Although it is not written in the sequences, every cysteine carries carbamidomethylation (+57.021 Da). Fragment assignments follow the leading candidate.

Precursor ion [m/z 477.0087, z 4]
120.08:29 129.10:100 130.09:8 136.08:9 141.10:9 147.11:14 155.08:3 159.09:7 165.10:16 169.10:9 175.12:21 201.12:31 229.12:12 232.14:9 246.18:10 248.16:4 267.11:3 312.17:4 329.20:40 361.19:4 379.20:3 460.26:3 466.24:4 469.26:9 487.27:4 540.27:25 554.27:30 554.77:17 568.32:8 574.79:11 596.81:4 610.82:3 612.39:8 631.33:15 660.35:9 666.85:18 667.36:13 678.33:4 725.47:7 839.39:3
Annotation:
y1 +R: 175.12
y2 +G: 232.14
y3 +P: 329.20
y3++: 165.10
y5 +GT: 487.27
y11++: 596.81
b2 +DL: 229.12
b9++: 554.27
b10++ +I: 610.82
b11++ +V: 660.35
y3-NH3: 312.17
y5-H2O: 469.26
y6-H2O: 568.32
a2: 201.12
Candidates:
  DLLKNECPHIVVGTPGR 99%
Modifications: only the fixed ones; Elemental formula: C82H137N25O25S; Monoisotopic mass: 1903.9938 Da; Intensity explained: 37%; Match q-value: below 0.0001; Residues whose order the peaks leave open: D1-L2, L3-E6, C7-H9, G13-T14

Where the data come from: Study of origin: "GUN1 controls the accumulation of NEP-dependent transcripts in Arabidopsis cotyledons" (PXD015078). The sample derives from Arabidopsis thaliana. Sample details: strain: Col-0; genotype: wild type; material: seedlings (cotyledons); treatment: lincomycin; time: 6 days after sowing; extract: soluble protein fraction. Proteolysis: trypsin. Mass spectrometer used: Q Exactive.